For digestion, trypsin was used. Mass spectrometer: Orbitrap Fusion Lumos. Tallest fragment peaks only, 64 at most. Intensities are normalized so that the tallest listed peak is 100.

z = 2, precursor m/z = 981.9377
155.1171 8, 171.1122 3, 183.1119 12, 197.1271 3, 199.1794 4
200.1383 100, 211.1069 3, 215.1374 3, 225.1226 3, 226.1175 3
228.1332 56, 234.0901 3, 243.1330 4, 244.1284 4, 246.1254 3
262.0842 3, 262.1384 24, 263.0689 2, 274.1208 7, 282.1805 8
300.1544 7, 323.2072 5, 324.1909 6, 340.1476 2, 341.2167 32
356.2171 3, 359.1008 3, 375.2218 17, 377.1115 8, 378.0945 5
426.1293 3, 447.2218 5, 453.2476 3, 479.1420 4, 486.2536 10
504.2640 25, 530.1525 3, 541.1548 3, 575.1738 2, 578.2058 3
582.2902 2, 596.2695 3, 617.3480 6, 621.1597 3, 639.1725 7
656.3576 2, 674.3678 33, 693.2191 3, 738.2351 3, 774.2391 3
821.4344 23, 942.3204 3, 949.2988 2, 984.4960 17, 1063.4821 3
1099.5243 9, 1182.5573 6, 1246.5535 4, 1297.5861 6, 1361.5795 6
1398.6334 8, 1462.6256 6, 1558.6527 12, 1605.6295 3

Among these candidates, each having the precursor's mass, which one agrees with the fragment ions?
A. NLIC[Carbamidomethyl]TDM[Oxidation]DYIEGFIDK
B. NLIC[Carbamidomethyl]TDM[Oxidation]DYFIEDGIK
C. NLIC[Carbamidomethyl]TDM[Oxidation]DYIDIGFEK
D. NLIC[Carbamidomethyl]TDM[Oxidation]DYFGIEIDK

D fits best. Per candidate, the matched b and y ions number 10 for A, 9 for B, 8 for C and 13 for D.

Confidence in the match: near certain, 99%
Marked peaks:
- a2, 200.1383
- b2, 228.1332
- y6, 674.3678
- b3, 341.2167
- y4, 504.2640
- y2, 262.1384
- y7, 821.4344
- y8, 984.4960
- y3, 375.2218
- y4-H2O, 486.2536
- y9, 1099.5243
- y12-CH4SO, 1398.6334
- internal C[Carbamidomethyl]TD, 377.1115
- internal IC[Carbamidomethyl], 274.1208
- internal GIE, 300.1544
- y12, 1462.6256
- y10-CH4SO, 1182.5573
- y11, 1361.5795
- b3-NH3, 324.1909
- y5, 617.3480
- y11-CH4SO, 1297.5861
- internal FGIE, 447.2218
- b3-H2O, 323.2072
- internal DM[Oxidation]D, 378.0945
- y10, 1246.5535
- internal IE, 243.1330
- internal TDM[Oxidation]D, 479.1420
- y2-H2O, 244.1284
- internal C[Carbamidomethyl]TD-H2O, 359.1008
- internal IEI, 356.2171
- internal M[Oxidation]DY, 426.1293
- y13-NH3, 1605.6295
- internal C[Carbamidomethyl]T-CO, 234.0901
- internal C[Carbamidomethyl]T, 262.0842
- b2-NH3, 211.1069
- internal IE-CO, 215.1374
- internal DM[Oxidation]DY, 541.1548
- internal IE-H2O, 225.1226
- internal IC[Carbamidomethyl]-CO, 246.1254
- internal GI, 171.1122
- internal DM[Oxidation], 263.0689
- y6-H2O, 656.3576